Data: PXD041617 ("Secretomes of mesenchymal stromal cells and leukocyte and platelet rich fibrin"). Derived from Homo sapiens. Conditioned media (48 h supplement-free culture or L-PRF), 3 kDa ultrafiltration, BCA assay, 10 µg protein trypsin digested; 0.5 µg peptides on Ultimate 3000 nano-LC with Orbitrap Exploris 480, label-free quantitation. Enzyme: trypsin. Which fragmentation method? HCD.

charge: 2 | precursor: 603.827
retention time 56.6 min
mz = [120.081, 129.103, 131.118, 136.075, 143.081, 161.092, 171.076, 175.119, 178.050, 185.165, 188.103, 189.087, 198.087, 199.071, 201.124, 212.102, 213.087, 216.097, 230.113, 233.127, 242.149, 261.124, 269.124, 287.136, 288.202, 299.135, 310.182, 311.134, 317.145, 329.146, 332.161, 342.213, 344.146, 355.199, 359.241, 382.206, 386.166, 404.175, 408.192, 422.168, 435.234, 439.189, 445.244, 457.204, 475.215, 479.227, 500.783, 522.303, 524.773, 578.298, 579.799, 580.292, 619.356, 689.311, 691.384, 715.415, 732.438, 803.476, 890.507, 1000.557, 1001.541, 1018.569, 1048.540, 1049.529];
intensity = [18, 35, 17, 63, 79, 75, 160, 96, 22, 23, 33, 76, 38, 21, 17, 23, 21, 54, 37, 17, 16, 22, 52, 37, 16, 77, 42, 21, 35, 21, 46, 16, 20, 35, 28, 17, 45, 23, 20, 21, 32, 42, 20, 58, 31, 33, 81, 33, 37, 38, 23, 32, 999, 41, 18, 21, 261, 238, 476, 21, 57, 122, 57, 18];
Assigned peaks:
175.12  y1
288.20  y2
359.24  y3
522.30  y4
619.36  y5
310.18  y5^2
732.44  y6
803.48  y7
890.51  y8
1018.57  y9
189.09  b2
317.15  b3
404.18  b4
475.22  b5
342.21  y3-17
715.42  y6-17
1000.56  y9-18
1001.54  y9-17
500.78  y9-18^2
171.08  b2-18
299.14  b3-18
386.17  b4-18
457.20  b5-18
161.09  a2
188.10  internal QS-28
198.09  internal QS-18
212.10  internal TQ-18
216.10  internal QS
230.11  internal TQ
233.13  internal PY-28
261.12  internal PY
269.12  internal QSA-18
287.14  internal QSA
332.16  internal PYA
445.24  internal AIPY
136.08  immonium Y
Best hit: STQSAIPYALR
Estimated probability: 99%
Explained intensity: 82%; Bonds covered: 9 of 10; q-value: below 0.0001; Protein match: Fibrinogen gamma chain (FGG, P02679); Taxon: Homo sapiens; Measured neutral mass: 1205.639 Da; Cleavage: one end was not made by the enzyme